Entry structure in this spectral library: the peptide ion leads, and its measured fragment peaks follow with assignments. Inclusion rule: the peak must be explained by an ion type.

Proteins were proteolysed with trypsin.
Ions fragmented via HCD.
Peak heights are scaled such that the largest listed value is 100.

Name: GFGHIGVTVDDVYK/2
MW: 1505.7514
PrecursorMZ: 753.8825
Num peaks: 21
110.07 86 Imm-H
120.08 100 Imm-F
129.10 89 y1-H2O
130.09 40 y1-NH3
136.08 70 Imm-Y
147.11 76 y1
177.10 12 a2
310.18 58 y2
371.18 61 a4
399.18 63 b4
409.25 16 y3
484.27 42 a5
512.26 36 b5
524.27 19 y4
639.30 15 y5
668.35 24 b7
839.42 22 y7
995.51 74 y9
1098.52 31 b11
1108.60 34 y10
1197.59 14 b12
Conf.: 99%

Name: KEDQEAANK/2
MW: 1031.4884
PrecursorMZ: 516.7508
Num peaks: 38
129.10 100 y1-H2O
130.09 14 y1-NH3
147.11 22 y1
230.15 1 a2
240.14 8 b2-H2O
241.12 2 b2-NH3
243.15 2 y2-H2O
244.09 6 int. DQ
244.13 8 y2-NH3
258.11 3 int. QE
258.14 3 b2
261.16 19 y2
332.20 8 y3
356.15 3 b3-NH3
373.18 4 b3
403.23 10 y4
484.20 2 b4-NH3
501.23 2 b4
502.18 1 int. EDQE
507.75 2 precursor-H2O++
508.24 15 precursor-NH3++
532.28 5 y5
613.25 5 b5-NH3
630.27 6 b5
643.31 4 y6-NH3
660.34 5 y6
673.32 2 a6
684.29 4 b6-NH3
701.32 9 b6
744.36 3 a7
755.33 3 b7-NH3
758.33 3 y7-NH3
772.35 10 b7
775.36 19 y7
869.37 4 b8-NH3
886.40 7 b8
887.39 9 y8-NH3
904.40 23 y8
Conf.: 99%

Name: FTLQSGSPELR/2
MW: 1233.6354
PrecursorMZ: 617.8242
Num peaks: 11
120.08 40 Imm-F
175.12 55 y1
221.13 9 a2
231.11 11 b2-H2O
249.13 12 b2
288.20 100 y2
658.36 8 y6
745.39 31 y7
856.42 7 y8-NH3
873.45 15 y8
986.53 9 y9
Conf.: 99%

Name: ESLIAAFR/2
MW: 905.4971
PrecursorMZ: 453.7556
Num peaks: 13
120.08 100 Imm-F
158.09 6 y1-NH3
175.12 27 y1
189.09 8 a2
217.08 20 b2
290.15 9 int. AAF
312.16 14 b3-H2O
330.17 9 b3
393.23 7 y3
403.24 6 int. IAAF
464.26 31 y4
577.35 35 y5
690.44 16 y6
Conf.: 95%

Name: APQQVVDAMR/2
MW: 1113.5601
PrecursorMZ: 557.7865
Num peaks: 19
112.09 14 Imm-R-NH3
141.10 69 a2
158.09 16 y1-NH3
169.10 46 b2
175.12 100 y1
297.16 12 b3
354.18 22 int. PQQ
377.20 89 y3
464.74 28 y8-H2O++
492.22 45 y4
513.76 24 y9-NH3++
522.27 32 y9++
591.29 80 y5
690.36 85 y6
800.42 21 y7-H2O
801.40 37 y7-NH3
818.42 100 y7
929.46 40 y8-NH3
946.48 70 y8
Conf.: 99%